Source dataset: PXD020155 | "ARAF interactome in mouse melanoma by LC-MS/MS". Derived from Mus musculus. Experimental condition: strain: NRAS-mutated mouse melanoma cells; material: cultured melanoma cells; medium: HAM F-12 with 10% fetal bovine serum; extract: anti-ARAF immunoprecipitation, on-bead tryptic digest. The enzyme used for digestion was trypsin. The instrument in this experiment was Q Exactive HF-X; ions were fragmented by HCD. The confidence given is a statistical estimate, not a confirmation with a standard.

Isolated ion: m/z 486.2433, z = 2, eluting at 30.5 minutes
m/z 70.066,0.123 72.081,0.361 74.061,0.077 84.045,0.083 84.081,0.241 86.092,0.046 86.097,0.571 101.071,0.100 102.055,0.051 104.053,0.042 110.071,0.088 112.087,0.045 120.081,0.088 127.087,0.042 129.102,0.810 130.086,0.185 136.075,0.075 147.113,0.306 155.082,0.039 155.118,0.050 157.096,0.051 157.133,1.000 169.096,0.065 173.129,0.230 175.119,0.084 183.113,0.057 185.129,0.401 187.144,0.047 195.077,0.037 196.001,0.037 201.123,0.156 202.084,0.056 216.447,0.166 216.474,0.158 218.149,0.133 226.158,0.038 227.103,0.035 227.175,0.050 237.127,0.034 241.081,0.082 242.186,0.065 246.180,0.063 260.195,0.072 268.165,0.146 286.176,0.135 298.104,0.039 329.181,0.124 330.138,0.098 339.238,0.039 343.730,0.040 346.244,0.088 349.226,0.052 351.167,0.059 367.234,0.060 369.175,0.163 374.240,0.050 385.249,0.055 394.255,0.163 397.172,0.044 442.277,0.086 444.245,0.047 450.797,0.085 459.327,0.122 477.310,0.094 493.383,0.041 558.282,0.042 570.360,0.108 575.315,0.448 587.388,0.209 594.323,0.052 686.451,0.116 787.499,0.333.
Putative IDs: {"[Gln->pyro-Glu]-QEGVSNQVK": "99%"}
Precursor error: +0.1 ppm; From protein: Ribosome-binding protein 1 (Rrbp1, Q99PL5); Location: 753-761
Identified fragments: {"147.113": "y1", "246.180": "y2", "374.240": "y3", "575.315": "y5", "241.081": "b2", "298.104": "b3", "397.172": "b4", "129.102": "y1-H2O", "130.086": "y1-NH3", "558.282": "y5-NH3", "329.181": "y6-NH3^2", "84.045": "a1", "369.175": "a4", "72.081": "imm V", "84.081": "imm K-NH3", "101.071": "imm Q", "102.055": "imm E"}
Another precursor seems to contribute: ALTVQLKAK, 2+, precursor 486.32. Ions: b2 185.129, y2 218.149, b3 286.176, y3 346.244, y4 459.327, y5 587.388, y6 686.451, y7 787.499